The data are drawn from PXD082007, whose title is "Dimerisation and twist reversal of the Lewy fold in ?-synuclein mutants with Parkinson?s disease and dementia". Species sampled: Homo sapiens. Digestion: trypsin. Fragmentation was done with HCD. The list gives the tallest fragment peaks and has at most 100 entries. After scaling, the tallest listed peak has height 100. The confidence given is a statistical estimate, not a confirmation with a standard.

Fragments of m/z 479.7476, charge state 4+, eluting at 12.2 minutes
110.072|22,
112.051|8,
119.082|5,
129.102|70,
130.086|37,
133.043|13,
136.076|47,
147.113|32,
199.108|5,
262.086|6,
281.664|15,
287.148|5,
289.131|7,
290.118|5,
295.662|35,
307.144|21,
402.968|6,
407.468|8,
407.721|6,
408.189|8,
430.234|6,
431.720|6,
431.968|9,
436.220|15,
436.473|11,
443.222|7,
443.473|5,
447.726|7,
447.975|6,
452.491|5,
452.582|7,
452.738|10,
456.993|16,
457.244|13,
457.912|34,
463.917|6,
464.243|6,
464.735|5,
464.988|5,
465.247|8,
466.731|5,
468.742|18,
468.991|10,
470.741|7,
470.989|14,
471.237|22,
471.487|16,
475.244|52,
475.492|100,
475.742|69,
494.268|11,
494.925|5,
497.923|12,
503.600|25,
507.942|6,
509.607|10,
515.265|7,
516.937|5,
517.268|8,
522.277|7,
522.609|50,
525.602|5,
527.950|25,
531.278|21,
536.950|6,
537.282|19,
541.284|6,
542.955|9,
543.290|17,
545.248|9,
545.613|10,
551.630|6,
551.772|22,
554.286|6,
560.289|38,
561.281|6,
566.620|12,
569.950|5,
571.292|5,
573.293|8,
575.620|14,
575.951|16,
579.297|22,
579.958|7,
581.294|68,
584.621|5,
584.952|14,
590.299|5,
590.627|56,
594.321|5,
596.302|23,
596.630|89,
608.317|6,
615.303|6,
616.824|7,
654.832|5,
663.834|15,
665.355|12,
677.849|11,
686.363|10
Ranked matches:
* YNRRPAETNLRHTC[Carbamidomethyl]K (prob. 0.99)
Modified residues: carbamidomethylation on C14 | Intensity explained: 47% | Bonds covered: 10 of 14 | Protein match: Glutamine synthetase (GLUL, P15104) | Position in protein: 104-118 | Taxon: Homo sapiens | Measured neutral mass: 1914.961 Da
Interpreted peaks: y1+ = 147.11 | y2+ = 307.14 | y3+ = 408.19 | y4+ = 545.25 | y6++ = 407.72 | y8++ = 515.27 | y10++ = 615.30 | y11++ = 663.83 | y12+++ = 494.93 | b4++ = 295.66 | b9++ = 551.77 | b10++ = 608.32 | b11++ = 686.36 | b11+++ = 457.91 | b12+++ = 503.60 | b13+++ = 537.28 | b14+++ = 590.63 | y1-H2O+ = 129.10 | y1-NH3+ = 130.09 | y2-H2O+ = 289.13 | y2-NH3+ = 290.12 | y11-H2O++ = 654.83 | b4-NH3+ = 573.29 | b4-NH3++ = 287.15 | b11-NH3++ = 677.85 | precursor-H2O++++ = 475.24 | precursor-NH3++++ = 475.49 | imm. H = 110.07 | imm. C(cam) = 133.04 | imm. Y = 136.08 | precursor-NH3++++ M+1 = 475.74